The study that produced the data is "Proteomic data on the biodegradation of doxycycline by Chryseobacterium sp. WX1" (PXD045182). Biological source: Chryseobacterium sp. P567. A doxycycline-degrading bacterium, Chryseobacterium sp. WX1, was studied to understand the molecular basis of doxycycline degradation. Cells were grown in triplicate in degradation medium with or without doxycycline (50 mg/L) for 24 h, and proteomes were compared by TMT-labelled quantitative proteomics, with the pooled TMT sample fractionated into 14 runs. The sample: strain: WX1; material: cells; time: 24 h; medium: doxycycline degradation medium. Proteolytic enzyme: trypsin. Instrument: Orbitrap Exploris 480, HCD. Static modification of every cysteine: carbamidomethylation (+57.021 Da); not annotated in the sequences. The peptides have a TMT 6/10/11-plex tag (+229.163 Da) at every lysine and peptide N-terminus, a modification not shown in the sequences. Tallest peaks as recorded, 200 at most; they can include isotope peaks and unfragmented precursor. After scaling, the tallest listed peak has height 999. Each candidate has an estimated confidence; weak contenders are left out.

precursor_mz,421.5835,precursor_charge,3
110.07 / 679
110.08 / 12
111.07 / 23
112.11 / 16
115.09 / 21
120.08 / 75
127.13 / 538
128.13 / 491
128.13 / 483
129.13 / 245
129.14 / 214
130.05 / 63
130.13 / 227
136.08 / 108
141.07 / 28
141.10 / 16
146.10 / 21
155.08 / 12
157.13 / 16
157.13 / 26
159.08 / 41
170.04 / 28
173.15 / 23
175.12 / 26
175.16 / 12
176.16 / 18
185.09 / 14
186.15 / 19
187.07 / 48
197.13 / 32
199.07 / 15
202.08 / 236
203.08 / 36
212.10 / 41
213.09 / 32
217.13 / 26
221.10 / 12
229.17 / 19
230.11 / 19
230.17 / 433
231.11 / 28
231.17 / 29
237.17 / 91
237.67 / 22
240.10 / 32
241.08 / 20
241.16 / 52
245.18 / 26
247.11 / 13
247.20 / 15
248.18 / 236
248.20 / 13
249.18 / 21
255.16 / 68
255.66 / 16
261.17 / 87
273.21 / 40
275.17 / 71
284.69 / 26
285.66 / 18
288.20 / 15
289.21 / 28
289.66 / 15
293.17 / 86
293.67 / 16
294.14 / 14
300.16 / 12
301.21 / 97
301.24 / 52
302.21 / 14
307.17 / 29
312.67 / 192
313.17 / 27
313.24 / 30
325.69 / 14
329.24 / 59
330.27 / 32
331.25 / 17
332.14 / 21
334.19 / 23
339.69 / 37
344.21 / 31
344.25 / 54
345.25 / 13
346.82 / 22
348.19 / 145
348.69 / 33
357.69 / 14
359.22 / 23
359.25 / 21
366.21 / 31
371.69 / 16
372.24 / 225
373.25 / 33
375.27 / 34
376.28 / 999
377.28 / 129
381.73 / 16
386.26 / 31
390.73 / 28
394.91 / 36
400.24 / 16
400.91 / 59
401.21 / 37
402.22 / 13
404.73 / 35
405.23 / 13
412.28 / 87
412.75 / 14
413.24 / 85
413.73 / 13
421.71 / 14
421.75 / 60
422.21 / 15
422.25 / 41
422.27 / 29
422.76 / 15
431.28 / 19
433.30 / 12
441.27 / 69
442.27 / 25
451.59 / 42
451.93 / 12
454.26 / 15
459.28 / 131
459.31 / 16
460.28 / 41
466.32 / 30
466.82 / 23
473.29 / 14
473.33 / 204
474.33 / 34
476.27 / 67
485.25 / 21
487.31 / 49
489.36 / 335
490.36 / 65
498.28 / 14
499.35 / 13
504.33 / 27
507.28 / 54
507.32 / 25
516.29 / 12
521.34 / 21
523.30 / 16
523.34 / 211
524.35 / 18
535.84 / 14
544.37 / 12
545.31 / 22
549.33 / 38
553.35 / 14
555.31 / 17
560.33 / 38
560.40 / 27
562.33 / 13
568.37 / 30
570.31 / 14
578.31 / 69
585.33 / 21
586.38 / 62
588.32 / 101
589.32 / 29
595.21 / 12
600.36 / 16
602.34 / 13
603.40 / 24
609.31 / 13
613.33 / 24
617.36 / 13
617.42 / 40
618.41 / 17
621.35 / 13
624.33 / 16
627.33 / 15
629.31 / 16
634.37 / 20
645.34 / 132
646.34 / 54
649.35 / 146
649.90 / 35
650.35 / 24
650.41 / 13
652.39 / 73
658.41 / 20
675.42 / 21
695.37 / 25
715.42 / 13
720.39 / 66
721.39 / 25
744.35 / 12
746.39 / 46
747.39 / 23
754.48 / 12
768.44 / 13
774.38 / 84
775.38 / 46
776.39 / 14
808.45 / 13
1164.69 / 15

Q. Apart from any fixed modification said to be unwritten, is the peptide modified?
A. None.

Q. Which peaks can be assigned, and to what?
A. 376.28 y1 +K, 489.36 y2 +L, 245.18 y2^2, 618.41 y3 +E, 675.42 y4 +G, 301.21 b1 +A, 372.24 b2 +A, 459.28 b3 +S, 588.32 b4 +E, 645.34 b5 +G, 774.38 b6 +E, 359.25 y1-NH3, 441.27 b3-H2O, 570.31 b4-H2O, 627.33 b5-H2O, 273.21 a1, 344.25 a2, 431.28 a3, 560.33 a4, 746.39 a6, 300.16 int(GEL), 230.17 intact tag, 127.13 reporter, 128.13 reporter, 128.13 reporter, 129.13 reporter, 129.14 reporter, 130.13 reporter, 231.17 intact tag iso1, 302.21 b1 iso1, 345.25 a2 iso1, 373.25 b2 iso1, 377.28 y1 iso1, 442.27 b3-H2O iso1, 460.28 b3 iso1, 490.36 y2 iso1, 589.32 b4 iso1, 646.34 b5 iso1, 747.39 a6 iso1, 775.38 b6 iso1, 776.39 b6 iso2

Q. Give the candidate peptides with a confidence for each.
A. AASEGELK, high, 99%

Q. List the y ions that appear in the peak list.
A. y1, y2, y3 and y4.

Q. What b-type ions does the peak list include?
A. b1, b2, b3, b4, b5 and b6.